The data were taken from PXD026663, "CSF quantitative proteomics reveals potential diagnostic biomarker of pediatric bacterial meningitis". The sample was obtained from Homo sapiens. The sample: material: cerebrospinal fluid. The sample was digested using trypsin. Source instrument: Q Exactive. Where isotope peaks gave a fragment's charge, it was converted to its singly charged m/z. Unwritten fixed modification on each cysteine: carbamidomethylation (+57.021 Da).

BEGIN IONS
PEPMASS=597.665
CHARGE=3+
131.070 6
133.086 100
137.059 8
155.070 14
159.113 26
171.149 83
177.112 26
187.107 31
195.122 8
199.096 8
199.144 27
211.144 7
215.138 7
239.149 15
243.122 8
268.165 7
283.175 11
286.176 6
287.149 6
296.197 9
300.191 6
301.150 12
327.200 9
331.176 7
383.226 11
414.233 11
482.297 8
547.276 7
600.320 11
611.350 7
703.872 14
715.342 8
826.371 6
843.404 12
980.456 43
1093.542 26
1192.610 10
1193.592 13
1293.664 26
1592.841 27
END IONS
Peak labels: 171.149: a2, 980.456: y8, 187.107: y2-NH3, 1592.841: y14, 199.144: b2, 1093.542: y9, 1293.664: y11, 703.872: y12++, 843.404: y7, 301.150: y3, 414.233: y4, 600.320: y5, 1192.610: y10, 715.342: y6, 268.165: b3-H2O, 215.138: int(LT), 547.276: y9++, 286.176: b3, 300.191: int(SVL), 826.371: y7-NH3
Top candidate: VVSVLTVLHQDWLN[Ammonia-loss]GK
Probability: 0.55
Other possibilities: -